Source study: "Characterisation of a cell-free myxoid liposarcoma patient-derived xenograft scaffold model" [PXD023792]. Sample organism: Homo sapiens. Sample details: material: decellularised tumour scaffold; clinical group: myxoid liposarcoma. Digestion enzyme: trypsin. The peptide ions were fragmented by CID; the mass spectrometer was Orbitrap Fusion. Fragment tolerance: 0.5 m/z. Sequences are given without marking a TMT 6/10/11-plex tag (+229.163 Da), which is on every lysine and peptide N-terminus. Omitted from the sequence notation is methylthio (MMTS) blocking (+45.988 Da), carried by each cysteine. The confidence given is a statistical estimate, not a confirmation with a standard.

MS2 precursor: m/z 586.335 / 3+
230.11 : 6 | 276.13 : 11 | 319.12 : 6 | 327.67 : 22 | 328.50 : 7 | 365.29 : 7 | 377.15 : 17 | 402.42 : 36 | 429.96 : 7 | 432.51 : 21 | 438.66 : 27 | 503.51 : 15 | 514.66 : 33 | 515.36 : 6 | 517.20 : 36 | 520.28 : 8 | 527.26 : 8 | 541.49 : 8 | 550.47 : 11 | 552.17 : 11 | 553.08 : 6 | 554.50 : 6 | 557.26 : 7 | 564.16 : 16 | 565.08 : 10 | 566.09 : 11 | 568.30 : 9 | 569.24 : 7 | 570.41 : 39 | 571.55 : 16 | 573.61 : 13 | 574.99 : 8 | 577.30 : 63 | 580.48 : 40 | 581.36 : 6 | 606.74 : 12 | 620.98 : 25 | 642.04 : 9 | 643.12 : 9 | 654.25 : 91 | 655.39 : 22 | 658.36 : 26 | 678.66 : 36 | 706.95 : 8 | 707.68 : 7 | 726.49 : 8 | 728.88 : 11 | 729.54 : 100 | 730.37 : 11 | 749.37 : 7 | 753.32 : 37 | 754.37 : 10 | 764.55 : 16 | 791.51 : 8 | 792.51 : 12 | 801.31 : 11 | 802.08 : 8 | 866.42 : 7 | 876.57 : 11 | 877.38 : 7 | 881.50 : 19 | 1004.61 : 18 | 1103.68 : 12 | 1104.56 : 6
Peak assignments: 327.67 (y6++) | 377.15 (y7++) | 402.42 (y4) | 514.66 (y9++) | 517.20 (y5) | 527.26 (b3-H2O) | 541.49 (y10-H2O++) | 550.47 (y10++) | 580.48 (precursor-H2O+++) | 606.74 (y11++) | 620.98 (b9++) | 654.25 (y6) | 655.39 (y6 13C) | 658.36 (b4) | 678.66 (b10++) | 706.95 (b11++) | 729.54 (b5) | 730.37 (b5 13C) | 753.32 (y7) | 754.37 (y7 13C) | 876.57 (b6) | 877.38 (b6 13C) | 881.50 (y8) | 1004.61 (b7) | 1103.68 (b8) | 1104.56 (b8 13C)
Leading candidate: ITTLAFQVHDGLGR
Match probability: 99%
Could also be: n/a
Monoisotopic mass: 1755.9835 Da; Intensity explained: 59%; Backbone bonds with an ion: 9 of 13; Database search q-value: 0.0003; Protein: Membrane-bound glycerophospholipid O-acyltransferase 1 (MBOAT1, Q6ZNC8); Protein positions: 149-162; Protein's organism: Homo sapiens; Neutral mass: 1755.983 Da